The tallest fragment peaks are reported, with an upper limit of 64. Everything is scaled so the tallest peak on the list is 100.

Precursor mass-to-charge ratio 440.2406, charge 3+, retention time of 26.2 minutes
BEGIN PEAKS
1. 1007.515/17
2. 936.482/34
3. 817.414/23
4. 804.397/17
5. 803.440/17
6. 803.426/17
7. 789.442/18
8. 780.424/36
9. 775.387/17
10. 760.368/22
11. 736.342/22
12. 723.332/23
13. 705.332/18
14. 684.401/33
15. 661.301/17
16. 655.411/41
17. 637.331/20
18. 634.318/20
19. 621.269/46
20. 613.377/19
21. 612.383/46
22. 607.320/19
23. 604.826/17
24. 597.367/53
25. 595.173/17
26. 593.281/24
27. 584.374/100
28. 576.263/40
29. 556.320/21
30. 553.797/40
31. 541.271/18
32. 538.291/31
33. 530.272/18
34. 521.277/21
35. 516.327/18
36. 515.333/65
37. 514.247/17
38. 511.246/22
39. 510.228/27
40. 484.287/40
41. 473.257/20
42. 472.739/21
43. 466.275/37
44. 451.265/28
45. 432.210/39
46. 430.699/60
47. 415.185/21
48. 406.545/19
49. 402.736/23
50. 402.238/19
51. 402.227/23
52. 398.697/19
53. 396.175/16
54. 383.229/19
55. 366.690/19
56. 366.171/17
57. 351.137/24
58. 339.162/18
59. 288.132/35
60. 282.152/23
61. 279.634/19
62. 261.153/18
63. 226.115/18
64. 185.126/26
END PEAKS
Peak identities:
484.287,y4
597.367,y5
684.401,y6
936.482,y8
1007.515,y9
553.797,y10(2+)
383.229,b4
466.275,y4-18
803.440,y7-18
402.227,y7-18(2+)
817.414,b8-18
185.126,a2
451.265,SLHL internal
Interpretation: [Delta:H(2)C(2)]-VSVADHSLHLSK
Match confidence: likely
Observed mass: 1317.700 Da

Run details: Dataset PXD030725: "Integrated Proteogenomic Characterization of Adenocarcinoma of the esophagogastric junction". Source organism: Homo sapiens. Conditions of this sample: material: esophagogastric junction tissue. Digested with trypsin. MS used: autoflex.